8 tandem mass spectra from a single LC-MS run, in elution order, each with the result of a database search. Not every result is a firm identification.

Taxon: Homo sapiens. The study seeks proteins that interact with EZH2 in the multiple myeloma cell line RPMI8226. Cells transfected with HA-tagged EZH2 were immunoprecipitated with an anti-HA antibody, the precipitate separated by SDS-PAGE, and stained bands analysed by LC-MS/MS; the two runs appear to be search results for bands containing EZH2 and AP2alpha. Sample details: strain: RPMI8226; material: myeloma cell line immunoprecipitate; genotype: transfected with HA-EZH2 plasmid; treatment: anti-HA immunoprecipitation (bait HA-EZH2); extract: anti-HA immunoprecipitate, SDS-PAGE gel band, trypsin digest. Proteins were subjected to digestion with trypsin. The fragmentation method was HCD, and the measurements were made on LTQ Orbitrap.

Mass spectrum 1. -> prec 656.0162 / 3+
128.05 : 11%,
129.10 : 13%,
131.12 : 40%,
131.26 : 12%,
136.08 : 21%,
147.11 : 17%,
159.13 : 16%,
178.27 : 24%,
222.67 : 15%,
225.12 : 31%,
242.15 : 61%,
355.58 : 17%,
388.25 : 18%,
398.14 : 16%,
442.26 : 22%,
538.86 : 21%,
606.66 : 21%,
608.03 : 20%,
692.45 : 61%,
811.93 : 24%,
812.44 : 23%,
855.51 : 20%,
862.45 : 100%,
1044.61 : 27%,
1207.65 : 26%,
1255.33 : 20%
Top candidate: IQTDGDKYGGTSIQLQLK via the M+1 peak [high]
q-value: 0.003
Protein match: Protein DBF4 homolog A (DBF4, Q9UBU7)
Peak labels:
128.05 : 11% <n/a>,
129.10 : 13% <y1-H2O+>,
131.12 : 40% <n/a>,
131.26 : 12% <n/a>,
136.08 : 21% <imm. Y>,
147.11 : 17% <y1+>,
159.13 : 16% <n/a>,
178.27 : 24% <n/a>,
222.67 : 15% <n/a>,
225.12 : 31% <b2-NH3+>,
242.15 : 61% <b2+>,
355.58 : 17% <n/a>,
388.25 : 18% <y3+>,
398.14 : 16% <n/a>,
442.26 : 22% <internal SIQL>,
538.86 : 21% <n/a>,
606.66 : 21% <n/a>,
608.03 : 20% <n/a>,
692.45 : 61% <n/a>,
811.93 : 24% <y15++>,
812.44 : 23% <n/a>,
855.51 : 20% <n/a>,
862.45 : 100% <y16++>,
1044.61 : 27% <y10+>,
1207.65 : 26% <y11+>,
1255.33 : 20% <n/a>

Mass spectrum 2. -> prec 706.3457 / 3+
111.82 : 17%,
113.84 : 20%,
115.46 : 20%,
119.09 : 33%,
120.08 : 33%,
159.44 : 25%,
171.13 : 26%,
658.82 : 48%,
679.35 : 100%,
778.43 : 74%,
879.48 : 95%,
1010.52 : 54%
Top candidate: EDGEKTFVAQMTVFDKNR via the M+2 peak [low]
Peak labels:
111.82 : 17% <n/a>,
113.84 : 20% <n/a>,
115.46 : 20% <n/a>,
119.09 : 33% <n/a>,
120.08 : 33% <imm. F>,
159.44 : 25% <n/a>,
171.13 : 26% <n/a>,
658.82 : 48% <n/a>,
679.35 : 100% <y5+>,
778.43 : 74% <y6+>,
879.48 : 95% <y7+>,
1010.52 : 54% <y8+>

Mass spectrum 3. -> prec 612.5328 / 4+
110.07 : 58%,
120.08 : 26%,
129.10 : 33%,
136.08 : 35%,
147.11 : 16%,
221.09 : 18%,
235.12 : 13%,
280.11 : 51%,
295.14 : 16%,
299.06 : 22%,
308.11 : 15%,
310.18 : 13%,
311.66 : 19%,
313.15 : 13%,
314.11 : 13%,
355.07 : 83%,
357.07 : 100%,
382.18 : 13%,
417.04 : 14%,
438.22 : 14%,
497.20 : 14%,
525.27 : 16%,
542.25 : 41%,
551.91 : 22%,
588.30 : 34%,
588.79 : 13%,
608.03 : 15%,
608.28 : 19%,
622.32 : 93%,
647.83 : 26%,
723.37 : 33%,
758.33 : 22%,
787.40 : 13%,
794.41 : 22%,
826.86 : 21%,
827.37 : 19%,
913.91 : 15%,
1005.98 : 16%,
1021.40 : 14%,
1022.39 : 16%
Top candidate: C[Carbamidomethyl]FKYDC[Carbamidomethyl]FLHPFHATPNTYK via the M+1 peak [very high]
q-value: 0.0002
Protein match: Histone-lysine N-methyltransferase EZH2 (EZH2, Q15910)
Peak labels:
110.07 : 58% <imm. H>,
120.08 : 26% <imm. F>,
129.10 : 33% <y1-H2O+>,
136.08 : 35% <imm. Y>,
147.11 : 16% <y1+>,
221.09 : 18% <n/a>,
235.12 : 13% <internal HP>,
280.11 : 51% <a2+>,
295.14 : 16% <internal TPN-H2O>,
299.06 : 22% <n/a>,
308.11 : 15% <b2+>,
310.18 : 13% <y2+>,
311.66 : 19% <y5++>,
313.15 : 13% <internal TPN>,
314.11 : 13% <n/a>,
355.07 : 83% <n/a>,
357.07 : 100% <n/a>,
382.18 : 13% <n/a>,
417.04 : 14% <n/a>,
438.22 : 14% <y11+++>,
497.20 : 14% <n/a>,
525.27 : 16% <y4+>,
542.25 : 41% <n/a>,
551.91 : 22% <n/a>,
588.30 : 34% <y10++>,
588.79 : 13% <n/a>,
608.03 : 15% <precursor-NH3++++>,
608.28 : 19% <precursor-NH3++++ iso1>,
622.32 : 93% <y5+>,
647.83 : 26% <y11-H2O++>,
723.37 : 33% <y6+>,
758.33 : 22% <b11++>,
787.40 : 13% <n/a>,
794.41 : 22% <y7+>,
826.86 : 21% <b12++>,
827.37 : 19% <n/a>,
913.91 : 15% <n/a>,
1005.98 : 16% <y16++>,
1021.40 : 14% <b7+>,
1022.39 : 16% <b7+ iso1>

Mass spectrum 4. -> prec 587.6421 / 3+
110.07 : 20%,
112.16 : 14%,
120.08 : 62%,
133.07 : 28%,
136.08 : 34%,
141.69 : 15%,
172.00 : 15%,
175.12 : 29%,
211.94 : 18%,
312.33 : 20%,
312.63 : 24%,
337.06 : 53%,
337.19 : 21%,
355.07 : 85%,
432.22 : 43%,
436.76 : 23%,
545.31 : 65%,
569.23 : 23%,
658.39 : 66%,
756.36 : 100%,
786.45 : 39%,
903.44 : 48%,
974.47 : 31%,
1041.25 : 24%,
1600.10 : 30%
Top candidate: RQLQDDFAQLLQER via the M+1 peak [very high]
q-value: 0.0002
Protein match: Leucine zipper putative tumor suppressor 2 (LZTS2, Q9BRK4)
Peak labels:
110.07 : 20% <n/a>,
112.16 : 14% <n/a>,
120.08 : 62% <imm. F>,
133.07 : 28% <n/a>,
136.08 : 34% <n/a>,
141.69 : 15% <n/a>,
172.00 : 15% <n/a>,
175.12 : 29% <y1+>,
211.94 : 18% <n/a>,
312.33 : 20% <n/a>,
312.63 : 24% <n/a>,
337.06 : 53% <n/a>,
337.19 : 21% <n/a>,
355.07 : 85% <n/a>,
432.22 : 43% <y3+>,
436.76 : 23% <n/a>,
545.31 : 65% <y4+>,
569.23 : 23% <n/a>,
658.39 : 66% <y5+>,
756.36 : 100% <b6+>,
786.45 : 39% <y6+>,
903.44 : 48% <b7+>,
974.47 : 31% <b8+>,
1041.25 : 24% <n/a>,
1600.10 : 30% <n/a>

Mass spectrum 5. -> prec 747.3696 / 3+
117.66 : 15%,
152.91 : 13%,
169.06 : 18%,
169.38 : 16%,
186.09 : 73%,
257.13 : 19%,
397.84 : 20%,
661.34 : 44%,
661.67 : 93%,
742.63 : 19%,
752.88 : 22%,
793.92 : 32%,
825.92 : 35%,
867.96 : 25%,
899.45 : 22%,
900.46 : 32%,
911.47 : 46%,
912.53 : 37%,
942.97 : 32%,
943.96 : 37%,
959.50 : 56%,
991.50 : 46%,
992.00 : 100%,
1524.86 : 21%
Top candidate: ANAPSFFM[Oxidation]ADELRQELINR via the M+2 peak [high]
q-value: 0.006
Protein match: PAN2-PAN3 deadenylation complex subunit PAN3 (PAN3, Q58A45)
Peak labels:
117.66 : 15% <n/a>,
152.91 : 13% <n/a>,
169.06 : 18% <b2-NH3+>,
169.38 : 16% <n/a>,
186.09 : 73% <b2+>,
257.13 : 19% <b3+>,
397.84 : 20% <n/a>,
661.34 : 44% <y16+++>,
661.67 : 93% <y16+++ iso1>,
742.63 : 19% <n/a>,
752.88 : 22% <n/a>,
793.92 : 32% <y13-CH4SO++>,
825.92 : 35% <y13++>,
867.96 : 25% <n/a>,
899.45 : 22% <y14++>,
900.46 : 32% <n/a>,
911.47 : 46% <n/a>,
912.53 : 37% <n/a>,
942.97 : 32% <y15++>,
943.96 : 37% <n/a>,
959.50 : 56% <y16-CH4SO++>,
991.50 : 46% <y16++>,
992.00 : 100% <y16++ iso1>,
1524.86 : 21% <n/a>

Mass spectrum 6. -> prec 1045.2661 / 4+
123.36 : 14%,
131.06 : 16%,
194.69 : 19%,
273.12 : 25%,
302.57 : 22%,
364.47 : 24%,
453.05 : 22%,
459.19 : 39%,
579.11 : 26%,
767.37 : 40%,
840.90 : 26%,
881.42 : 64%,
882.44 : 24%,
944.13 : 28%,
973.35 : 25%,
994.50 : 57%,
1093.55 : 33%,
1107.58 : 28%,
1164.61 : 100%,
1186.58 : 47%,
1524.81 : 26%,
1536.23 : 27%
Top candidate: DASGQPIFNASAKHWTNFVITENANDAIGILNNSASFNK via the M+1 peak [low]
Peak labels:
123.36 : 14% <n/a>,
131.06 : 16% <n/a>,
194.69 : 19% <n/a>,
273.12 : 25% <internal SGQ>,
302.57 : 22% <n/a>,
364.47 : 24% <n/a>,
453.05 : 22% <n/a>,
459.19 : 39% <b5+>,
579.11 : 26% <n/a>,
767.37 : 40% <y7+>,
840.90 : 26% <n/a>,
881.42 : 64% <y8+>,
882.44 : 24% <n/a>,
944.13 : 28% <n/a>,
973.35 : 25% <n/a>,
994.50 : 57% <y9+>,
1093.55 : 33% <n/a>,
1107.58 : 28% <y10+>,
1164.61 : 100% <y11+>,
1186.58 : 47% <n/a>,
1524.81 : 26% <n/a>,
1536.23 : 27% <n/a>

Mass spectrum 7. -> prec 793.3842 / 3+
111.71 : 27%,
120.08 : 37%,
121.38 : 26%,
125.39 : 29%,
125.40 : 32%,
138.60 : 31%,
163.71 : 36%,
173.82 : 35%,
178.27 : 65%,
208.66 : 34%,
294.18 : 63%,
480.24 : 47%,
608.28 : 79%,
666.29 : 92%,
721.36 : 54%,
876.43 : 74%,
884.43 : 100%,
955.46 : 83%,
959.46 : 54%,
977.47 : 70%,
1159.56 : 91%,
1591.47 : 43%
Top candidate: DRSSGYPLTIEGFAYLW[Dioxidation]SGAR [very low]
Peak labels:
111.71 : 27% <n/a>,
120.08 : 37% <imm. F>,
121.38 : 26% <n/a>,
125.39 : 29% <n/a>,
125.40 : 32% <n/a>,
138.60 : 31% <n/a>,
163.71 : 36% <n/a>,
173.82 : 35% <n/a>,
178.27 : 65% <n/a>,
208.66 : 34% <n/a>,
294.18 : 63% <n/a>,
480.24 : 47% <b9-H2O++>,
608.28 : 79% <y5+>,
666.29 : 92% <b6+>,
721.36 : 54% <y6+>,
876.43 : 74% <b8+>,
884.43 : 100% <y7+>,
955.46 : 83% <y8+>,
959.46 : 54% <b9-H2O+>,
977.47 : 70% <b9+>,
1159.56 : 91% <y10+>,
1591.47 : 43% <n/a>

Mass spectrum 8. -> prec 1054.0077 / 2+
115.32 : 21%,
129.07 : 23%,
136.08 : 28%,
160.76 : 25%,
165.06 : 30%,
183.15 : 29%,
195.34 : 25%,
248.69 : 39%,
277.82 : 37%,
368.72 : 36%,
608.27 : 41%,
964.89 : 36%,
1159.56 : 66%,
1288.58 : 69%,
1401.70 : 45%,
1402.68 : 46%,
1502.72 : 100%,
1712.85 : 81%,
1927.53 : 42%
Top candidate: SSGYPLTIEGFAYLW[Dioxidation]SGAR [very low]
Peak labels:
115.32 : 21% <n/a>,
129.07 : 23% <n/a>,
136.08 : 28% <imm. Y>,
160.76 : 25% <n/a>,
165.06 : 30% <n/a>,
183.15 : 29% <n/a>,
195.34 : 25% <n/a>,
248.69 : 39% <n/a>,
277.82 : 37% <n/a>,
368.72 : 36% <n/a>,
608.27 : 41% <y5+>,
964.89 : 36% <n/a>,
1159.56 : 66% <y10+>,
1288.58 : 69% <y11+>,
1401.70 : 45% <y12+>,
1402.68 : 46% <n/a>,
1502.72 : 100% <y13+>,
1712.85 : 81% <y15+>,
1927.53 : 42% <n/a>